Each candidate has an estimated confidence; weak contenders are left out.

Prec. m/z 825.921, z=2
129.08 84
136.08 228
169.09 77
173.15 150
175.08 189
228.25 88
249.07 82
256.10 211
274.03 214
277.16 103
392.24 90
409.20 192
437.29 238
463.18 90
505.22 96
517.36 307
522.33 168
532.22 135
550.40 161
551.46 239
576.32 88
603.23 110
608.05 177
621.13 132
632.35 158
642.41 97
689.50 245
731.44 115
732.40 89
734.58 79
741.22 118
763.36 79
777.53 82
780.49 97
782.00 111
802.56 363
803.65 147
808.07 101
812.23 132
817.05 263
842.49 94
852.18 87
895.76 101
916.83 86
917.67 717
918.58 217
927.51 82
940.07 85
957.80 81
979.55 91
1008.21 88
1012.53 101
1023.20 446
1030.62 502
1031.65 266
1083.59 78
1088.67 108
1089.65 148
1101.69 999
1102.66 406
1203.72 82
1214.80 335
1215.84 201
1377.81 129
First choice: GSEYLALDAVDKVDR
Confidence: confident, 99%
Also possible: none close
Mods: none
Bonds covered: 10 of 14
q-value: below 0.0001
Protein match: Clu domain-containing protein (TGME49_240380, S8F7I2)
Location: 3543-3557
Species: Toxoplasma gondii
Neutral mass: 1649.827 Da
Peak identities: y10 (1101.69), y8 (917.67), y9 (1030.62), y10 13C (1102.66), y7 (802.56), y11 (1214.80), y4 (517.36), y9 13C (1031.65), precursor-18^2+ (817.05), y12^2+ (689.50), y10^2+ (551.46), b4 (437.29), imm. Y (136.08), y8 13C (918.58), b3-18 (256.10), y11 13C (1215.84), a4 (409.20), y1 (175.08), y11^2+ (608.05), a5 (522.33), b5 (550.40), y5 (632.35), y7 13C (803.65), y12 (1377.81), y6 (731.44), b7 (734.58), y10-18 (1083.59)

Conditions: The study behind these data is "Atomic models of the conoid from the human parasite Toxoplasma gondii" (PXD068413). Biological source: Toxoplasma gondii. The sample was digested using trypsin. Mass spectrometer used: Orbitrap Eclipse. Expect fragment mass errors of up to 0.5 m/z.